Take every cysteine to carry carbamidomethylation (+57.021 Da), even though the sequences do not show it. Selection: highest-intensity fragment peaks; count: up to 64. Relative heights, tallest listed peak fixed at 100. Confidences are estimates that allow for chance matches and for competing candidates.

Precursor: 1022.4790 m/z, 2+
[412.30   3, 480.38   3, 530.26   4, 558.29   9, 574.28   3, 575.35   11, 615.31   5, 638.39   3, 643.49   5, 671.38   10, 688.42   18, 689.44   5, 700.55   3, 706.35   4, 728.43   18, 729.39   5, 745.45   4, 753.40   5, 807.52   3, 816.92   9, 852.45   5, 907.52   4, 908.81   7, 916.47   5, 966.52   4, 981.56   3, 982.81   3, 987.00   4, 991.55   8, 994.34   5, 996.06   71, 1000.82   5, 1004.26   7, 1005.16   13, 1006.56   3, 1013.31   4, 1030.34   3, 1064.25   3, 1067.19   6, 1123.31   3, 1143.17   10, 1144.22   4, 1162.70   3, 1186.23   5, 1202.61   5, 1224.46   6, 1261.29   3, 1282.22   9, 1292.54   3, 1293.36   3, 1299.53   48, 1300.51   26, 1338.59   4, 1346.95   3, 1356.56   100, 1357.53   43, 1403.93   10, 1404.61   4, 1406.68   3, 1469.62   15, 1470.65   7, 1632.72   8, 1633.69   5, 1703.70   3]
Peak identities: y6 638.39, y7 753.40, y8 916.47, y9 1030.34, y11 1202.61, y12 1299.53, y13 1356.56, y14 1469.62, y15 1632.72, y15^2+ 816.92, y16 1703.70, y16^2+ 852.45, b4 412.30, b5 575.35, b6 688.42, b7 745.45, b13 1406.68, y13-H2O 1338.59, b5-NH3 558.29, b6-NH3 671.38, b7-NH3 728.43, b6 13C 689.44, b7-NH3 13C 729.39, y12 13C 1300.51, y13 13C 1357.53, y14 13C 1470.65, y15 13C 1633.69
Leading candidate: NLLAYIGPGDNYDAM(ox)SSAR, probability 99%
PTMs: oxidation on M15
Formula: C87H134N24O31S
Share of listed intensity explained: 61%
Bond coverage: 10 of 18
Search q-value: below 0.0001
Organism: Magallana gigas
Residues the ladder does not order: N1-L3, G9-D10, A14-R19

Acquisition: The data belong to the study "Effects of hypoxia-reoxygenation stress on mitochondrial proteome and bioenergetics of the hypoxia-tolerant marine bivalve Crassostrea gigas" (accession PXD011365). Sample source (organism): Magallana gigas. Sample details: material: gill mitochondria; extract: phosphoprotein-enriched mitochondrial proteins. The peptides come from proteins digested with trypsin. Fragment m/z values are accurate only to about 0.5.